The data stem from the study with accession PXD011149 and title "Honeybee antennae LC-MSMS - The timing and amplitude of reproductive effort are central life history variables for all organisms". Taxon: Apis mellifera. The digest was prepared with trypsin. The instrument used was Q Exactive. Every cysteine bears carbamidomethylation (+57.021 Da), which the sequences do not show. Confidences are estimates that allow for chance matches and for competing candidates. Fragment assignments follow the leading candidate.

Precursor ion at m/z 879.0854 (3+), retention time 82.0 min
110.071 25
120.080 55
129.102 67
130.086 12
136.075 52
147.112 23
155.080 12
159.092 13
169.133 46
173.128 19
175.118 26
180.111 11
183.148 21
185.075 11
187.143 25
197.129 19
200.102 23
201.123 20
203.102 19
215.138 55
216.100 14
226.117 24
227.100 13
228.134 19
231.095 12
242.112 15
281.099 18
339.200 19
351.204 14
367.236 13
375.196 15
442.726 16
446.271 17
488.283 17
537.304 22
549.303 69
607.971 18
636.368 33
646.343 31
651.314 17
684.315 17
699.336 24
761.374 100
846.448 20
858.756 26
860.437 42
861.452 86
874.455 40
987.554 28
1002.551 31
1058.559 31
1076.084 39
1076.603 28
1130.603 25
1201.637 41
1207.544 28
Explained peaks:
  175.118 y(1)
  446.271 y(4)
  646.343 y(6)
  761.374 y(7)
  874.455 y(8)
  987.554 y(9)
  1058.559 y(10)
  231.095 b(2)
  684.315 b(6)
  203.102 a(2)
  136.075 immonium Y
Rank 1: TEEPQVQYDEETQALIDEATVAR (highly likely, 90%)
Precursor mass error: +1.8 ppm
Share of listed intensity explained: 24%
Species: Apis mellifera
Neutral mass: 2634.234 Da
Residues the ladder does not order: T1-E2, E3-V6, Q7-Q13, E18-A19, T20-A22